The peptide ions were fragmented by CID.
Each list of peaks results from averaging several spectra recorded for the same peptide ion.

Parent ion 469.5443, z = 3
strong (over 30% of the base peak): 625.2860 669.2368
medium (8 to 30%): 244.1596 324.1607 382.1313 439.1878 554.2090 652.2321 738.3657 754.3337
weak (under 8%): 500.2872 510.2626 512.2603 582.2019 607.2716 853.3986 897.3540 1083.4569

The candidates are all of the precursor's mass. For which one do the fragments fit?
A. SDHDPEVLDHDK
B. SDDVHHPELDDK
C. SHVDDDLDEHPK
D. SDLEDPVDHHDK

(C)
How many b and y ions does each candidate match? 0 for A, 2 for B, 11 for C and 0 for D.

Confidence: 0.98
Marked peaks:
- 244.1596: y(2)
- 324.1607: b(3)
- 382.1313: DEH internal
- 439.1878: b(4)
- 510.2626: y(4)
- 554.2090: b(5)
- 607.2716: y(5)-H2O
- 625.2860: y(5)
- 669.2368: b(6)
- 738.3657: y(6)
- 853.3986: y(7)
- 897.3540: b(8)
- 1083.4569: y(9)